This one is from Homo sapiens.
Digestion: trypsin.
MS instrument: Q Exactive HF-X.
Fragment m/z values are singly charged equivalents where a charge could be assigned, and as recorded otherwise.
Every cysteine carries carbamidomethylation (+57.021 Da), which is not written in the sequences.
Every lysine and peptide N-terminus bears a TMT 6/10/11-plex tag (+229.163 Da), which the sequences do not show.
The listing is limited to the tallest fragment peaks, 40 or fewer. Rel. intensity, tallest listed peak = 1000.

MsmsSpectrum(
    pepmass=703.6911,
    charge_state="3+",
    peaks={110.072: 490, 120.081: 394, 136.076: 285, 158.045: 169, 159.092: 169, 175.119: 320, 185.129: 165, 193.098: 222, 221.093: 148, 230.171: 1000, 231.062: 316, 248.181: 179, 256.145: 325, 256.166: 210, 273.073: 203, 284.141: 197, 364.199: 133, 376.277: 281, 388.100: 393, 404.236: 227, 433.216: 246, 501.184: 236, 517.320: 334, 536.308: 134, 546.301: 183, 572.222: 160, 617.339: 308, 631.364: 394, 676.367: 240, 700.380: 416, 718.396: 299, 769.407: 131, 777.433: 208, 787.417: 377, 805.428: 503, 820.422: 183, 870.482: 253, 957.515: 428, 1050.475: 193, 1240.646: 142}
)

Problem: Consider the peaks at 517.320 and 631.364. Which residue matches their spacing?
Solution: The distance between the peaks is 114.044, which fits the residue mass of asparagine (N), 114.043.

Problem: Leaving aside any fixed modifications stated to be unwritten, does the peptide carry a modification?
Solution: Yes, as follows: oxidation on M12.

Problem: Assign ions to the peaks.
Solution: 175.119 y1 +R, 433.216 y4 +GNS, 546.301 y5 +L, 617.339 y6 +A, 404.236 b2 +SS, 517.320 b3 +L, 631.364 b4 +N, 718.396 b5 +S, 805.428 b6 +S, 870.482 y9-CH4SO, 957.515 y10-CH4SO, 1240.646 y12-CH4SO, 700.380 b5-H2O, 787.417 b6-H2O, 777.433 a6, 159.092 W immonium, 230.171 tag ion

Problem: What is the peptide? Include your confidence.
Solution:
#1 SSLNSSPWSGLM(ox)ALGNSR - 0.99

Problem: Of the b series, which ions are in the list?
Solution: b2, b3, b4, b5 and b6.

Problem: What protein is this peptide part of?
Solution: Dolichyl-diphosphooligosaccharide--protein glycosyltransferase subunit STT3B (STT3B, Q8TCJ2), residues 13 to 30.